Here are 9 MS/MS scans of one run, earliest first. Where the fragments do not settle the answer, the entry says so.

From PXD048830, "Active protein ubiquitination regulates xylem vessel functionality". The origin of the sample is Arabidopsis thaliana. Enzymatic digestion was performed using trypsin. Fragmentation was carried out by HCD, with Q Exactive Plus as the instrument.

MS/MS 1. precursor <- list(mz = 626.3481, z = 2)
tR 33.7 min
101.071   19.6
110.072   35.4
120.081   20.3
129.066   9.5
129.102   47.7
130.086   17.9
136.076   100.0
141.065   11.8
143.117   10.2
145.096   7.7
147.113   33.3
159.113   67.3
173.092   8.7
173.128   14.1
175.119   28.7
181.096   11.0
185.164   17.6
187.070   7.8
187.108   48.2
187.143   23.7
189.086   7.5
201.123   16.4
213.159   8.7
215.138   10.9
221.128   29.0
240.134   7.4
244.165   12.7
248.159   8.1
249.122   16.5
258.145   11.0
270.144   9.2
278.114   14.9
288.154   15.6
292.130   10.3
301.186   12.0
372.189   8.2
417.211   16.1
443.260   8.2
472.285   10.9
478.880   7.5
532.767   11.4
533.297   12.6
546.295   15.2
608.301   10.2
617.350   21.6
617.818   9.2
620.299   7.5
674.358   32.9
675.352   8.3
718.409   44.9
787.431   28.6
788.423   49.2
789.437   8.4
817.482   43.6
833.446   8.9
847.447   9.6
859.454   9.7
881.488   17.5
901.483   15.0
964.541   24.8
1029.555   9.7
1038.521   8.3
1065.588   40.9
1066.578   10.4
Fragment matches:
y1 +K 147.113
y4 +K(gg)VE 617.350
y5 +T 718.409
y6 +V 817.482
y7 +F 964.541
y8 +T 1065.588
y8^2+ 533.297
b2 +SV 187.108
b3 +T 288.154
y1-H2O 129.102
y1-NH3 130.086
y2-H2O 258.145
b3-H2O 270.144
b4-H2O 417.211
b7-H2O 859.454
a2 159.113
VTK(gg) internal 443.260
immonium F 120.081
Best candidate: SVTFVTK(gg)VEK (probable)
Mass error: -4.3 ppm

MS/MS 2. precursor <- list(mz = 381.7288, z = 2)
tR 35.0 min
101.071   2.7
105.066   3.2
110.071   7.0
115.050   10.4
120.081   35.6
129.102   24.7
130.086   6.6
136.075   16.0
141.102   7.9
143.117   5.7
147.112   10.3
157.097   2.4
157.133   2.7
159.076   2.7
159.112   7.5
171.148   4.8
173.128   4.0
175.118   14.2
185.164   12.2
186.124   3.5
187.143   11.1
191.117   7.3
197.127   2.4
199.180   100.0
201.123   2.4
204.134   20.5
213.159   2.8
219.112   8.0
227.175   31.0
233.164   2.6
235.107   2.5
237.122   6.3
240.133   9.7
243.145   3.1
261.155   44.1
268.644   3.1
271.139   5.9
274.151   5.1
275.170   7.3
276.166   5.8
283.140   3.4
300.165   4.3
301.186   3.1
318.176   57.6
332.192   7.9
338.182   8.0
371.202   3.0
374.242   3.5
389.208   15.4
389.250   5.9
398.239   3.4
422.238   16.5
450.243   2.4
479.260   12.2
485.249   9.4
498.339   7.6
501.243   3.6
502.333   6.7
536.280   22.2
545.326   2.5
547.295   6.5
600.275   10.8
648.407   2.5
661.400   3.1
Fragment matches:
y1 +K 147.112
y2 +G 204.134
y3 +A 275.170
y4 +G 332.192
b3 +LFL 374.242
y1-H2O 129.102
y1-NH3 130.086
y2-H2O 186.124
a2 233.164
immonium F 120.081
Best candidate: LFLGGAGK (probable); or LLFGGAGK (unlikely)
Mass error: -0.7 ppm

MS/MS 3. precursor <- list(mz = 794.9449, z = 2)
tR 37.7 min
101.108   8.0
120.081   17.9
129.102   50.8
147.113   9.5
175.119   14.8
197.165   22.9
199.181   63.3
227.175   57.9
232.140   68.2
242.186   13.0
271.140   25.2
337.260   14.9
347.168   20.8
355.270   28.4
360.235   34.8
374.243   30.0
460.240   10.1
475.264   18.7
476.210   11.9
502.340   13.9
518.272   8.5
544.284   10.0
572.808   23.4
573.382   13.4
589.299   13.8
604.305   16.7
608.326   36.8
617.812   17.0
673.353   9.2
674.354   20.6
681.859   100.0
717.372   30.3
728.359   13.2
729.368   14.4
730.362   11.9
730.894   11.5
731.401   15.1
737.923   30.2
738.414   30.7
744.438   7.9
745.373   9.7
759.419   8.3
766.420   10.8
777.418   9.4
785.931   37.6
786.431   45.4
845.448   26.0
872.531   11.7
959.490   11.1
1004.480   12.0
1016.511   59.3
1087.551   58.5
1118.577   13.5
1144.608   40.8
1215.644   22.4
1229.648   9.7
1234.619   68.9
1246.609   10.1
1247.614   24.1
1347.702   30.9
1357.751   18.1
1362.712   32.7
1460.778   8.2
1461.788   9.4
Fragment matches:
y1 +R 175.119
y2 +G 232.140
y9 1215.644
y9^2+ 608.326
y10 +F 1362.712
y10^2+ 681.859
b2 +LL 227.175
b3 +F 374.243
b5 +K(gg)D 731.401
b10 1357.751
y10-NH3^2+ 673.353
a2 199.181
precursor-H2O^2+ 785.931
precursor-NH3^2+ 786.431
immonium F 120.081
Best candidate: LLFK(gg)DEVRELGR (possible)

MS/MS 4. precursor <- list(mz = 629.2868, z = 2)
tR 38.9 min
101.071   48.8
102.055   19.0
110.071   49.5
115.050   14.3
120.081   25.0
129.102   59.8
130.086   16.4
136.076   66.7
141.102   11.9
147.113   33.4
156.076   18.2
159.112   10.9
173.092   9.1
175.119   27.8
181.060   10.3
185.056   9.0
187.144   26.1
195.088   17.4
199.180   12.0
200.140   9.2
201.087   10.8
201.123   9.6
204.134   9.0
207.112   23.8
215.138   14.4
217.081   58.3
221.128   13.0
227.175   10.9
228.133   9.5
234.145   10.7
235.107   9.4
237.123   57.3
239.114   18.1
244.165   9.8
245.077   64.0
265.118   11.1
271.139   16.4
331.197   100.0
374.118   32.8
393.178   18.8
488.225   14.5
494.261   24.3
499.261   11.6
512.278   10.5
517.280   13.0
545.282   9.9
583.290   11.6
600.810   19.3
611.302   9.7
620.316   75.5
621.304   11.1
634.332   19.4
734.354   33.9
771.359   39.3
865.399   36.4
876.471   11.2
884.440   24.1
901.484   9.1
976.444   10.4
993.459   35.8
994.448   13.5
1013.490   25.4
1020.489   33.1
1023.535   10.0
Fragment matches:
y1 +K 147.113
y2 +S 234.145
y3 +P 331.197
y4 +Y 494.261
y6 +NY 771.359
y7 +I 884.440
y8 +E 1013.490
b2 +DE 245.077
b3 +E 374.118
y1-H2O 129.102
y1-NH3 130.086
a2 217.081
immonium E 102.055
immonium Y 136.076
Best candidate: DEEINYYPSK (probable)
Mass error: +2.3 ppm
Probable co-eluting peptide: TYQMNPANYR (2+, m/z 629.29): y1 175.119, b2 265.118, b3 393.178, y5 620.316, y6 734.354, y7 865.399, y8 993.459

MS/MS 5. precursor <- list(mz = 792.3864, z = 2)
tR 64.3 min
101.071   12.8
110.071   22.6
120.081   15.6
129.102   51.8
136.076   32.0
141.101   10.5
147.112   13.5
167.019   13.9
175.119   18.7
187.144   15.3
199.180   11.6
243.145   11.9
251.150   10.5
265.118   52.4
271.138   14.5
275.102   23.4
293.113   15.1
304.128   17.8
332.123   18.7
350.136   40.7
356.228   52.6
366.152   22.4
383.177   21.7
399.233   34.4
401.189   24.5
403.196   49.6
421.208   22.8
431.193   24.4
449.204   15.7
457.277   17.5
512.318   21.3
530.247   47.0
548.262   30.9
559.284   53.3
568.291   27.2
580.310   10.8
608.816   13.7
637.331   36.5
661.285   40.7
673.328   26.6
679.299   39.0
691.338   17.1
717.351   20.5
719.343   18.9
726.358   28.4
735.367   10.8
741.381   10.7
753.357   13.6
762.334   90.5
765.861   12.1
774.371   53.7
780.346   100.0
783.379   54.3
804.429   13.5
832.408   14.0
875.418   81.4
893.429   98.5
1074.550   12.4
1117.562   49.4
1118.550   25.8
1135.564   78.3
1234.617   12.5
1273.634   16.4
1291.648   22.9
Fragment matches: -
Best candidate: unknown

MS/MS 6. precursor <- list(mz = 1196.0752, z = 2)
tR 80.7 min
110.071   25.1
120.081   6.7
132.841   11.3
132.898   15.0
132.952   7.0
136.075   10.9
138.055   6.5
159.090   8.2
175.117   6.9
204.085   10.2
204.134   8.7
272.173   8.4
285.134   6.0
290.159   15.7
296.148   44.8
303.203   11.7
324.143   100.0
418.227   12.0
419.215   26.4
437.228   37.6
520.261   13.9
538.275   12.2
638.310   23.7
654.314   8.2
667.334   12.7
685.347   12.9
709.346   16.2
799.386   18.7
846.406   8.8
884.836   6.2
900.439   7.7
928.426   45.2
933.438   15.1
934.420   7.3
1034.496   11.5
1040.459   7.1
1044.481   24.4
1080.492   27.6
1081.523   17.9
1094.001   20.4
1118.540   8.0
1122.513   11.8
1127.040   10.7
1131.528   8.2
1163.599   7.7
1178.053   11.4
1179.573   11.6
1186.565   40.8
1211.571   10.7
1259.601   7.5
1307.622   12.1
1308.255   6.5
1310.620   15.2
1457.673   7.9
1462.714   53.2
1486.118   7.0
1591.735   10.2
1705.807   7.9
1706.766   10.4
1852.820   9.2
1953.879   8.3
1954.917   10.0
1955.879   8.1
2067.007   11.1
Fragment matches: -
Best candidate: no reliable match
A peptide near this m/z would explain some peaks: HWITFNEPWVFSHAGYDVGK (2+, m/z 1195.57): y2 204.134, y3 303.203, b2 324.143, y4 418.227, b3 437.228, b4 538.275, y6 638.310, b5 685.347, b6 799.386, y8 846.406, b7 928.426, y9 933.438, y11 1179.573, b9 1211.571, y13 1462.714, y15 1705.807, y18 2067.007

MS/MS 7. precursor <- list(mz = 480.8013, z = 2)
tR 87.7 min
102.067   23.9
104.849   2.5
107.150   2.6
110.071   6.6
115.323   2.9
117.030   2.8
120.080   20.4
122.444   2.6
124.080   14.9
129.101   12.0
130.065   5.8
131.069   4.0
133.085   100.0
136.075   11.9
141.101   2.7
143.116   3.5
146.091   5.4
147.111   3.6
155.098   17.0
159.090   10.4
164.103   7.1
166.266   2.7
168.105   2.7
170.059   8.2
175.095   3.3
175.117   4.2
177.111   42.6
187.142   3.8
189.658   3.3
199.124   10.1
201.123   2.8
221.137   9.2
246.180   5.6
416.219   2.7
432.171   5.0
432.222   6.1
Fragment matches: -
Best candidate: unknown

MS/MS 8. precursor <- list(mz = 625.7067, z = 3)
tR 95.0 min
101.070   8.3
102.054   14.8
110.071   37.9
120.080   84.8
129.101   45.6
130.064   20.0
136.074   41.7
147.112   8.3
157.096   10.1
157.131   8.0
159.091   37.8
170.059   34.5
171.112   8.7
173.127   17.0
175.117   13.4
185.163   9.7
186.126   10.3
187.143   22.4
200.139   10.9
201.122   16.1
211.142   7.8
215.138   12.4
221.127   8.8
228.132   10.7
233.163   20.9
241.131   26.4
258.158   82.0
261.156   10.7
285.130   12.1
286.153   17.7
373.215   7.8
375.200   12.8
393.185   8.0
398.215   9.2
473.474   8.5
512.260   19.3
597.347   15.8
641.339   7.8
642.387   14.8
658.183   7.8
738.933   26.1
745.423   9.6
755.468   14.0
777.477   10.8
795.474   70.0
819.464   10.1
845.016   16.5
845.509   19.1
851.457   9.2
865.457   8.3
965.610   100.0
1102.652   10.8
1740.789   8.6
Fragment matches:
y1 +R 175.117
y6 642.387
y7 +L 755.468
y9 +PL 965.610
y10 +H 1102.652
y13^2+ +FNL 738.933
y14^2+ +L 795.474
y15^2+ +V 845.016
b2 +WV 286.153
a2 258.158
IG internal 171.112
LS-CO internal 173.127
NL-CO internal 200.139
LS internal 201.122
PL internal 211.142
NL internal 228.132
LF-CO internal 233.163
LF internal 261.156
LFN internal 375.200
FNLH internal 512.260
immonium H 110.071
immonium F 120.080
immonium W 159.091
Best candidate: WVLFNLHPLLSIGLPR (probable)
Mass error: +2.8 ppm

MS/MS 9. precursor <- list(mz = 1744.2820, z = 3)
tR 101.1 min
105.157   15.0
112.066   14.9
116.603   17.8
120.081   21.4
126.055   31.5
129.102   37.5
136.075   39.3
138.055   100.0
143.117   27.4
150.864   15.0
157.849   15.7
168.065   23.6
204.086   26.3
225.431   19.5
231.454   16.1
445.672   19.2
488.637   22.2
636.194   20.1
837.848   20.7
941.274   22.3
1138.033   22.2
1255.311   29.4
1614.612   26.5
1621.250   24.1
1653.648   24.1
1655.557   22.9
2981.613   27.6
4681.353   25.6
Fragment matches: -
Best candidate: unidentified